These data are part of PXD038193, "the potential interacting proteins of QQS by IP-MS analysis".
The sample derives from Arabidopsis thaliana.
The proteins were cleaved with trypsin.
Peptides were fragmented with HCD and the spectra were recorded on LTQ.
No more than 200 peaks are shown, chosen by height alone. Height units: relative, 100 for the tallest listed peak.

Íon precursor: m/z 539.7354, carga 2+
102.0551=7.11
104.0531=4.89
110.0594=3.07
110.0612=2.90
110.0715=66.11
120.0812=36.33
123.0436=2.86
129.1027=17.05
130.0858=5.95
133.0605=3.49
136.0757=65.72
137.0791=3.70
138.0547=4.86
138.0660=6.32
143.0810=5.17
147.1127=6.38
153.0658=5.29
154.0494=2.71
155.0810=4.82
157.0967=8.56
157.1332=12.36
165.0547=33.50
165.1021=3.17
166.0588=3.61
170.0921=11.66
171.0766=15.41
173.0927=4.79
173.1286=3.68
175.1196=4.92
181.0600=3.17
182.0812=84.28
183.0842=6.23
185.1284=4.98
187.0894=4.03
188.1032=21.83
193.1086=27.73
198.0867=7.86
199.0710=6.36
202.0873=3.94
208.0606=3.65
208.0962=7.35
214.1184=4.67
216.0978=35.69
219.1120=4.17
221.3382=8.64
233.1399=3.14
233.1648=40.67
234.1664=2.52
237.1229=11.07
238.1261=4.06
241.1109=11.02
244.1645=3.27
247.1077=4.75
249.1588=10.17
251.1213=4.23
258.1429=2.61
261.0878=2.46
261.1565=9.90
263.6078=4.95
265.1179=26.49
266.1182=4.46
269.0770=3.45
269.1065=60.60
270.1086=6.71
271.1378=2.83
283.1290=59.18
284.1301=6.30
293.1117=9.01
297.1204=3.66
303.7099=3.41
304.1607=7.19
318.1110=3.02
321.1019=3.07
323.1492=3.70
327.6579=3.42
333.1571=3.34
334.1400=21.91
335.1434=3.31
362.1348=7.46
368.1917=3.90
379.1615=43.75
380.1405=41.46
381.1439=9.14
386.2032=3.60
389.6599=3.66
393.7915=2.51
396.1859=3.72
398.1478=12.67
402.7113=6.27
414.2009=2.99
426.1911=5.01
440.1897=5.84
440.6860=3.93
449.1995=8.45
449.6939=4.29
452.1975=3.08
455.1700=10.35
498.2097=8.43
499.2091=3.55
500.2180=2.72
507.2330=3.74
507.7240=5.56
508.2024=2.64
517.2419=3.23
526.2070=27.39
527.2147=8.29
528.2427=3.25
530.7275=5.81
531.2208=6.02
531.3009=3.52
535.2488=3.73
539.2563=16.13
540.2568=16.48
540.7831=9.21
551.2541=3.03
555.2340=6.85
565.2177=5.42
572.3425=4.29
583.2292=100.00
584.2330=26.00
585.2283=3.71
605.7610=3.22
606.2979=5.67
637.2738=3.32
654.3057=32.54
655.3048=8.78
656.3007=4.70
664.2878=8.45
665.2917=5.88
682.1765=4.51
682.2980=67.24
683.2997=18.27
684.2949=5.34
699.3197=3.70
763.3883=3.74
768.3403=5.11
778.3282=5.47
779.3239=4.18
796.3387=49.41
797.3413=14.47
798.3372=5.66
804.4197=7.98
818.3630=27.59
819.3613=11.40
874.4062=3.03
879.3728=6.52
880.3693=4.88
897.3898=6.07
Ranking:
1. HMEGAGVNTY (prob. 99%)
Calculated monoisotopic mass: 1077.4549 Da; Mass error: +1.2 ppm; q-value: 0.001; Observed mass: 1077.456 Da; Peptide ends: one end was not made by the enzyme; Residues the ladder does not order: H1-M2
Fragment assignments:
583.2292 → b6
182.0812 → y1
682.2980 → b7
110.0715 → imm H
136.0757 → imm Y
269.1065 → b2
283.1290 → y2
796.3387 → b8
379.1615 → y3-H2O
380.1405 → b3-H2O
216.0978 → int NT
654.3057 → a7
526.2070 → b5
265.1179 → y2-H2O
584.2330 → b6 M+1
188.1032 → int NT-CO
683.2997 → b7 M+1
129.1027 → int GV-CO
797.3413 → b8 M+1
398.1478 → b3
241.1109 → a2
455.1700 → b4
381.1439 → b3-H2O M+1
655.3048 → a7 M+1
157.0967 → int GV
449.1995 → b9²⁺
664.2878 → b7-H2O
498.2097 → a5
527.2147 → b5 M+1
198.0867 → int NT-H2O
102.0551 → imm E
555.2340 → a6
270.1086 → b2 M+1
879.3728 → b9-H2O
284.1301 → y2 M+1
183.0842 → y1 M+1
897.3898 → b9
531.2208 → p-NH3²⁺
665.2917 → b7-H2O M+1
440.1897 → b9-H2O²⁺
530.7275 → p-H2O²⁺
778.3282 → b8-H2O
565.2177 → b6-H2O
768.3403 → a8
263.6078 → b5²⁺
104.0531 → imm M
880.3693 → b9-H2O M+1
214.1184 → int VN
266.1182 → y2-H2O M+1
440.6860 → b9-NH3²⁺
535.2488 → y5-H2O
137.0791 → imm Y M+1
499.2091 → a5 M+1
318.1110 → int MEG
271.1378 → int GVN
508.2024 → b5-H2O
261.0878 → int ME